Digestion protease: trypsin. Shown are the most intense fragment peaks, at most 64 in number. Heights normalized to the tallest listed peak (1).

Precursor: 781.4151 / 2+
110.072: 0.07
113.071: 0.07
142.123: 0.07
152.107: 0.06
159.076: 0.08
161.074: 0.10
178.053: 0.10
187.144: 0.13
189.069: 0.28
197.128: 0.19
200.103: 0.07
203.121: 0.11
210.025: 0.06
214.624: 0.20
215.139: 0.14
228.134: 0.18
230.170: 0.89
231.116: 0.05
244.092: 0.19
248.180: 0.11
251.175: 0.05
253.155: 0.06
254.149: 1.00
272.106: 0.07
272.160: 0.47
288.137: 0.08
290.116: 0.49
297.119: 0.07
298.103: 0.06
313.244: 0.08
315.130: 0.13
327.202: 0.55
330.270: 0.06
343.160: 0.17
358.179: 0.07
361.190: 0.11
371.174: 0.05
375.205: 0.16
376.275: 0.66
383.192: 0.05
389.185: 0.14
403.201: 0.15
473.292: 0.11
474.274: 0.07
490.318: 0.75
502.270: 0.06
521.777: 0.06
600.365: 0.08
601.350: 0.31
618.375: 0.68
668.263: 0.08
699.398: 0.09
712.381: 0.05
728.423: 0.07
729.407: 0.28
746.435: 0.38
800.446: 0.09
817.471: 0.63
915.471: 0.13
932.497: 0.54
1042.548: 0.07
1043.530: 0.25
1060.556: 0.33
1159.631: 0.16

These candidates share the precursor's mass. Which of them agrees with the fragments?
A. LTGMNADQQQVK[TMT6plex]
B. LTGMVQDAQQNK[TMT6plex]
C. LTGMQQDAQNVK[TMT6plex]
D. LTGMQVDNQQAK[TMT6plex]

(B)

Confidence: very high, 99%
Ion assignments:
y(1)	376.28
y(2)	490.32
y(3)	618.38
y(4)	746.44
y(5)	817.47
y(6)	932.50
y(7)	1060.56
y(8)	1159.63
b(2)	215.14
b(3)	272.16
b(4)	403.20
b(5)	502.27
y(2)-NH3	473.29
y(3)-H2O	600.37
y(3)-NH3	601.35
y(4)-H2O	728.42
y(4)-NH3	729.41
y(5)-NH3	800.45
y(6)-NH3	915.47
y(7)-H2O	1042.55
y(7)-NH3	1043.53
y(7)-H2O(2+)	521.78
b(2)-H2O	197.13
b(3)-H2O	254.15
a(2)	187.14
a(4)	375.21
a(5)	474.27
int. TG	159.08
int. GM-CO	161.07
int. GM	189.07
int. AQ	200.10
int. MV-CO	203.12
int. VQ	228.13
int. MV	231.12
int. QD	244.09
int. TGM-H2O	272.11
int. GMV	288.14
int. TGM	290.12
int. QDA	315.13
int. VQD	343.16
int. TGMV	389.19
whole tag	230.17